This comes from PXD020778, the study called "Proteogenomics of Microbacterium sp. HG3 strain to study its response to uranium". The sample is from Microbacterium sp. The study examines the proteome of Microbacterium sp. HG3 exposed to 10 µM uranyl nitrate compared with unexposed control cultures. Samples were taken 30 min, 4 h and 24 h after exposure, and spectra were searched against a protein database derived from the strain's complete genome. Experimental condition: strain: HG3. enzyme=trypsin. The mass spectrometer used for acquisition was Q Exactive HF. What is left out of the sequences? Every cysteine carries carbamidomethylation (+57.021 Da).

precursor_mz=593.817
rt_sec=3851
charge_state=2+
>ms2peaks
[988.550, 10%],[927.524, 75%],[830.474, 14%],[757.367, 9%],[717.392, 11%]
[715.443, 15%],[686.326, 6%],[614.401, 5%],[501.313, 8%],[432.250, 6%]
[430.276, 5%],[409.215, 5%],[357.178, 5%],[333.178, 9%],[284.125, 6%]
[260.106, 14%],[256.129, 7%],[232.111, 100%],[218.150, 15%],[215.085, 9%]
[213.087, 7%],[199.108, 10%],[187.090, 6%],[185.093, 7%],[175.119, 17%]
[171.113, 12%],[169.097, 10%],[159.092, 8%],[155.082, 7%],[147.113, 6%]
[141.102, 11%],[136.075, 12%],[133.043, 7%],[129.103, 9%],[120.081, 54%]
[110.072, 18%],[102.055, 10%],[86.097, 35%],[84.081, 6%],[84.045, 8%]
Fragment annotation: 175.12 [y1]; 430.28 [y4]; 501.31 [y5]; 614.40 [y6]; 715.44 [y7]; 830.47 [y8]; 927.52 [y9]; 260.11 [b2]; 686.33 [b6]; 757.37 [b7]; 133.04 [a1]; 232.11 [a2]; 185.09 [int. PD-CO]; 213.09 [int. PD]; 86.10 [imm L/I]
Interpretation: CVPDTLAALAR, probability 0.99
Molecular formula: C50H87N15O16S; Calculated mass: 1185.6176 Da; Source protein: Exodeoxyribonuclease 7 large subunit (xseA, A0A4Y4B819); Residues whose order the peaks leave open: C1-V2, A8-A10